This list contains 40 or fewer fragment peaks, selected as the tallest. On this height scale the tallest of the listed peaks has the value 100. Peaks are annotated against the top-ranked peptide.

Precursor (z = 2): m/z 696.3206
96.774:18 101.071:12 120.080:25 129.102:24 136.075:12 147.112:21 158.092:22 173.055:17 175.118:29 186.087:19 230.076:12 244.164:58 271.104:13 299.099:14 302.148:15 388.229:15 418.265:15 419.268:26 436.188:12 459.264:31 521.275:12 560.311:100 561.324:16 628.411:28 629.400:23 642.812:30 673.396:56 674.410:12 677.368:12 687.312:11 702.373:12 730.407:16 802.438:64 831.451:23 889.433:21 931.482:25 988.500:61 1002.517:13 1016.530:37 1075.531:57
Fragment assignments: 175.118 -> y1 +R | 388.229 -> y3 +NV | 459.264 -> y4 +A | 560.311 -> y5 +T | 673.396 -> y6 +I | 802.438 -> y7 +E | 931.482 -> y8 +E | 988.500 -> y9 +G | 1075.531 -> y10 +S | 173.055 -> b2 +GD | 230.076 -> b3 +G | 158.092 -> y1-NH3 | 299.099 -> b4-H2O | 687.312 -> precursor-H2O++ | 186.087 -> internal AN
Ranking: {"GDGSSGEEITANVR": "confident"}
PTMs: none; Molecular formula: C54H90N18O25; Theoretical neutral mass: 1390.6325 Da; Error: -4.2 ppm; Share of listed intensity explained: 51%; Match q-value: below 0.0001; Observed mass: 1390.627 Da

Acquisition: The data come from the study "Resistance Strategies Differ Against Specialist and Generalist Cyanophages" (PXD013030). Conditions of this sample: organism: Synechococcus; treatment: cyanophage infection. The enzyme used for digestion was trypsin. Fragmentation was carried out by HCD, with Q Exactive as the instrument.